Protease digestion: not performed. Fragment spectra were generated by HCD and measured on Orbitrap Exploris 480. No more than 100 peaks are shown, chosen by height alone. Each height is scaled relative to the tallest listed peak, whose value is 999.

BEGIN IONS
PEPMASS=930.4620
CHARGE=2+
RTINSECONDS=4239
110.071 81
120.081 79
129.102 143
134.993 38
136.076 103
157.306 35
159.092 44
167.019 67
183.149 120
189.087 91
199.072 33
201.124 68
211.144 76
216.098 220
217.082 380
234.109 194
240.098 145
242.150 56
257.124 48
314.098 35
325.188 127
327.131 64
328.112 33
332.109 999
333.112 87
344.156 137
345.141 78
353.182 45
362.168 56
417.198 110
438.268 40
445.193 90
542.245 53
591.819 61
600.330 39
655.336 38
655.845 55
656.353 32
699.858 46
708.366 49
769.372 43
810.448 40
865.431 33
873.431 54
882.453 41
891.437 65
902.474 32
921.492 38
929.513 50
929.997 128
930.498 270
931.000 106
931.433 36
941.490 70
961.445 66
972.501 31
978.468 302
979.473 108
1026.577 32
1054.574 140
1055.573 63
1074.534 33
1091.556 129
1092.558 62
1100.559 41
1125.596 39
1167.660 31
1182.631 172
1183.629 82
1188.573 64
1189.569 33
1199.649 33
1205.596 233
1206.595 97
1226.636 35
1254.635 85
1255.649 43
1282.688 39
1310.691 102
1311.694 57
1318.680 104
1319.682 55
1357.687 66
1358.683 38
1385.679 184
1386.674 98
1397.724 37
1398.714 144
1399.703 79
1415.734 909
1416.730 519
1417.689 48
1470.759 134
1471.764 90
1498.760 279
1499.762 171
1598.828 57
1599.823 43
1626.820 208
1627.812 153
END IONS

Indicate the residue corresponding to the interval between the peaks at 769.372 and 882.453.
gap=113.081; residue=leucine or isoleucine (L/I); residue mass=113.084

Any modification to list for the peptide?
The answer is no.

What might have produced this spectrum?
SEDLPLNISREMLQQS
Probability correct: 0.99
Other candidates: none

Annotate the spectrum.
234.109 y2, 362.168 y3, 891.437 y7, 978.468 y8, 1091.556 y9, 1205.596 y10, 1318.680 y11, 1415.734 y12, 708.366 y12 2+, 217.082 b2, 332.109 b3, 445.193 b4, 542.245 b5, 655.336 b6, 769.372 b7, 882.453 b8, 1125.596 b10, 1254.635 b11, 1385.679 b12, 1498.760 b13, 1626.820 b14, 216.098 y2-H2O, 344.156 y3-H2O, 345.141 y3-NH3, 873.431 y7-H2O, 961.445 y8-NH3, 1074.534 y9-NH3, 1188.573 y10-NH3, 1397.724 y12-H2O, 1398.714 y12-NH3, 699.858 y12-NH3 2+, 199.072 b2-H2O, 314.098 b3-H2O, 865.431 b8-NH3, 189.087 a2, 417.198 a4, 1226.636 a11, 1357.687 a12, 1470.759 a13, 1598.828 a14, 183.149 int. LP-CO, 201.124 int. IS, 211.144 int. LP, 242.150 int. LQ, 257.124 int. QQ, 325.188 int. PLN, 333.112 b3 13C, 979.473 y8 13C, 1092.558 y9 13C, 1189.569 y10-NH3 13C, 1206.595 y10 13C, 1255.649 b11 13C, 1319.682 y11 13C, 1358.683 a12 13C, 1386.674 b12 13C, 1416.730 y12 13C, 1471.764 a13 13C, 1499.762 b13 13C, 1599.823 a14 13C, 1627.812 b14 13C

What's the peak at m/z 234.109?
The ion at m/z 234.109 is y2, corresponding to the last 2 residues (QS), charge 1+.

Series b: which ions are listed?
b2, b3, b4, b5, b6, b7, b8, b10, b11, b12, b13 and b14.